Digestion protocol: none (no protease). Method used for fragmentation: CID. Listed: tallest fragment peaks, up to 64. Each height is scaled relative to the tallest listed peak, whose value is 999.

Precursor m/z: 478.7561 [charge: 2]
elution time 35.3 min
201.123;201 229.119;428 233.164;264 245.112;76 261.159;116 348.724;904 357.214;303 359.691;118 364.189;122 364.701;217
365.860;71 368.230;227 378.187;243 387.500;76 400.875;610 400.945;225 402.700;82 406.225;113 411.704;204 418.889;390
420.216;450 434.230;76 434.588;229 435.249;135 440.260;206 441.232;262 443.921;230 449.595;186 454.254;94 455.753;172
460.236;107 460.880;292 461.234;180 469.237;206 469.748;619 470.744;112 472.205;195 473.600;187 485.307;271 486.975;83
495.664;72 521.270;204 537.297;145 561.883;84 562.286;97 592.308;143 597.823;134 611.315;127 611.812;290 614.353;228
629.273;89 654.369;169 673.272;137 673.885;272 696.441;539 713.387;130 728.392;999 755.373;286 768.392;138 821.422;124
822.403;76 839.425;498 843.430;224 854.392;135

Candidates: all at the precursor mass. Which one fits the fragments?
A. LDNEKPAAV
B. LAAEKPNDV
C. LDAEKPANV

Answer: A

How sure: very strong
Peak annotations: 201.123 a2, 229.119 b2, 357.214 y4, 364.701 y7 2+, 368.230 int. KPAA, 411.704 b8-NH3 2+, 420.216 b8 2+, 469.748 precursor-H2O 2+, 472.205 b4, 485.307 y5, 614.353 y6, 728.392 y7, 768.392 b7, 821.422 b8-H2O, 822.403 b8-NH3, 839.425 b8, 843.430 y8